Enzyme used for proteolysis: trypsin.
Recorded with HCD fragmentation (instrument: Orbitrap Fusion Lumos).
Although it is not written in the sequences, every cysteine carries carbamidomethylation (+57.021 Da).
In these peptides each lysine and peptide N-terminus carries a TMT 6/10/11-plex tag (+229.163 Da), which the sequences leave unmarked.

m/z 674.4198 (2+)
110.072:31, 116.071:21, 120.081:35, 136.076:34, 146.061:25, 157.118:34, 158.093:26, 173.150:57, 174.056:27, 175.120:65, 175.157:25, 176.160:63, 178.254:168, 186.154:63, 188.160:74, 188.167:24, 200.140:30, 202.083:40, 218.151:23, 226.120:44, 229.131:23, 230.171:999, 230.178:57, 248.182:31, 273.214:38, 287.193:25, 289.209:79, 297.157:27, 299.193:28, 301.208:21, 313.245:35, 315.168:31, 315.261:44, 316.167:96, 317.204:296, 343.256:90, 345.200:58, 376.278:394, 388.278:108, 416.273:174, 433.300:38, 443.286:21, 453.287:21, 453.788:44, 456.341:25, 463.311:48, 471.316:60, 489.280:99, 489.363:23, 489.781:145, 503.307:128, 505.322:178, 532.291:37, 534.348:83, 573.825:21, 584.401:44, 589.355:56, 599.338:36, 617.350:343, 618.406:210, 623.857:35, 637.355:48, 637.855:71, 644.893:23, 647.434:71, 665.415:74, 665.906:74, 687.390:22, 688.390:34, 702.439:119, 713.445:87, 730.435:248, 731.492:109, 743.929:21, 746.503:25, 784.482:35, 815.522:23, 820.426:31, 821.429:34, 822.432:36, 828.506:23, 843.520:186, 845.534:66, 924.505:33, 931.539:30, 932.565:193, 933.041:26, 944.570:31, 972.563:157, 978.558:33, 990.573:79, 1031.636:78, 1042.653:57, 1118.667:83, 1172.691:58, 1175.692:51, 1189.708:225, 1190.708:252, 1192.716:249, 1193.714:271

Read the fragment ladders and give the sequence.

The 2+ precursor at m/z 674.4198 corresponds to a neutral mass of 1346.825 Da.

y series | from C-terminus | start H2O + H+ (19.018):
y1 376.278: +357.260 = K(+229.16)
y2 505.322: +129.044 = E
y3 618.406: +113.084 = L/I
y4 731.492: +113.086 = L/I
y5 845.534: +114.042 = N
y6 932.565: +87.031 = S
y7 1031.636: +99.071 = V
MH+ minus the last y ion: 316.20 = S with the terminal +229.16

The b series goes from the N-terminus, and its starting value is a proton (1.007):
b1 317.204: +316.197 = S with the terminal +229.16
b2 416.273: +99.069 = V
b3 503.307: +87.034 = S
b4 617.350: +114.043 = N
b5 730.435: +113.085 = L/I
b6 843.520: +113.085 = L/I
b7 972.563: +129.043 = E
From the last b ion to the whole peptide (MH+, less water): 357.26 = K(+229.16)

The matched peptide reads SVSNLLEK and has a calculated mass of 1346.818 Da. The masses do not tell L from I, so that choice is not read from the ladders.

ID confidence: firm
Peak labels:
376.278 → y1 +K
505.322 → y2 +E
618.406 → y3 +L
731.492 → y4 +L
845.534 → y5 +N
932.565 → y6 +S
1031.636 → y7 +V
317.204 → b1 +S
416.273 → b2 +V
503.307 → b3 +S
617.350 → b4 +N
730.435 → b5 +L
843.520 → b6 +L
972.563 → b7 +E
828.506 → y5-NH3
599.338 → b4-H2O
289.209 → a1
388.278 → a2
589.355 → a4
702.439 → a5
815.522 → a6
944.570 → a7
665.415 → prec-H2O 2+
665.906 → prec-NH3 2+
297.157 → internal SNL-H2O
315.168 → internal SNL
230.171 → intact tag